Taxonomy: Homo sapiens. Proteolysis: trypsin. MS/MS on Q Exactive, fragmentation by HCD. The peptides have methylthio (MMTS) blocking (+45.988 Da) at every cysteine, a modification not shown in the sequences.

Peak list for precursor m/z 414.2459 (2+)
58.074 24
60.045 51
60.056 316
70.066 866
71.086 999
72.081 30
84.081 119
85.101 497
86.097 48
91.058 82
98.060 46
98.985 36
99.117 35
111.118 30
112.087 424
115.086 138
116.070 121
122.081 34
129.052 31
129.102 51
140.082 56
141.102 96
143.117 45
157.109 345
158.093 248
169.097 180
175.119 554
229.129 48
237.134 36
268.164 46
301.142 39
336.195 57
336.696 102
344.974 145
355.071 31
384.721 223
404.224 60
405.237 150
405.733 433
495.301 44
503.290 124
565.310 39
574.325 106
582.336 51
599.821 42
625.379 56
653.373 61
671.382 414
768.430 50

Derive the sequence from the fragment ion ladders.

The precursor has m/z 414.2459 and charge 2+, which gives a neutral mass of 826.477 Da.

y ladder (C-terminus first), start = water + proton (19.018):
y1 175.119: +156.101 = R
y? 404.224: +229.105 = a gap (could be Q + T, in either order)
y? 503.290: +99.066 = V
y? 574.325: +71.035 = A
y? 671.382: +97.057 = P
Spacing between the final y ion and MH+: 156.10 = R

b fragments, read from the N-terminus, starting with one proton (1.007):
b? 495.301: +494.294 = a stretch that the mass alone does not identify
b? 582.336: +87.035 = S
b? 653.373: +71.037 = A
Gap between the last b ion and the whole peptide (MH+, less water): 156.10 = R

Given the precursor mass, the b ion at 495.301 and the y ion at 404.224 break bonds that are 71.03 apart: A

The peptide comes out as RPAVASAR, calculated mass 826.477 Da.

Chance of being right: 0.99
Peaks accounted for:
60.045: S immonium
70.066: P immonium
72.081: V immonium
112.087: R-NH3 immonium
141.102: int PA-CO
157.109: y1-H2O
158.093: y1-NH3
169.097: int PA
175.119: y1
229.129: y2-NH3
237.134: b2-NH3
268.164: int PAV
336.195: y7 2+
404.224: y4
405.237: parent-H2O 2+
405.733: parent-NH3 2+
495.301: b5
503.290: y5
565.310: b6-NH3
574.325: y6
582.336: b6
625.379: a7
653.373: b7
671.382: y7